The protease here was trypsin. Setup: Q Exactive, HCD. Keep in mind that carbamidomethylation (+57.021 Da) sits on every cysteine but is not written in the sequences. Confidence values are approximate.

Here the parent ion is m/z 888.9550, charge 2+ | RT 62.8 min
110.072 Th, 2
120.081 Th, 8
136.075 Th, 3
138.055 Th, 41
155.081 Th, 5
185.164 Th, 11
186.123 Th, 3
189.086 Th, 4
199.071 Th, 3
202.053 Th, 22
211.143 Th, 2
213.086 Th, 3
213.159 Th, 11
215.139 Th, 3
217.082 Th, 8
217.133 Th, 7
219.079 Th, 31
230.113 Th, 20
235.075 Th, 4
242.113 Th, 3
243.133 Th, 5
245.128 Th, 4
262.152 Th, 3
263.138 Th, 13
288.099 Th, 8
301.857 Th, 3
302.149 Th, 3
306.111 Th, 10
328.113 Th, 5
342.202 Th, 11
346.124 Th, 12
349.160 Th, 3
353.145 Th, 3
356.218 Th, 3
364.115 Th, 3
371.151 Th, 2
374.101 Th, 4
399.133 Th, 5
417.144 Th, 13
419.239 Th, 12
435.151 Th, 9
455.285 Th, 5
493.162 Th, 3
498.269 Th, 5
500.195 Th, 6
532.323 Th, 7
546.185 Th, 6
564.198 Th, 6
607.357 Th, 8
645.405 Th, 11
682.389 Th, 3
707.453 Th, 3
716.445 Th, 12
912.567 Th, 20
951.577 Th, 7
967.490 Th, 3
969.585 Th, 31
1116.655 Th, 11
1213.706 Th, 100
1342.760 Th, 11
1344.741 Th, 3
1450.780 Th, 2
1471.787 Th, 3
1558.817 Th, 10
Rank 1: AM[Oxidation]SEEPFGPVALLRPF - very strong
Modifications: oxidation on M2
Theoretical neutral mass: 1775.8916 Da
Mass error: +2.1 ppm
Explained intensity: 67%
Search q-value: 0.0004
Termini: one end was not made by the enzyme
Peak labels: {"y2": 263.138, "y3": 419.239, "y4": 532.323, "y5": 645.405, "y6": 716.445, "y8": 912.567, "y9": 969.585, "y10": 1116.655, "y11": 1213.706, "y11(2+)": 607.357, "y12": 1342.760, "y13": 1471.787, "y14": 1558.817, "b2": 219.079, "b3": 306.111, "b4": 435.151, "b5": 564.198, "y2-18": 245.128, "b2-64": 155.081, "b3-64": 242.113, "b3-18": 288.099, "b4-18": 417.144, "b5-64": 500.195, "b5-18": 546.185, "int. SE-28": 189.086, "int. SE-18": 199.071, "int. SE": 217.082, "int. M[Oxidation]S": 235.075, "int. PFG": 302.149, "int. SEE-18": 328.113, "int. SEE": 346.124, "int. M[Oxidation]SE": 364.115, "int. PFGPV": 498.269, "F immonium": 120.081}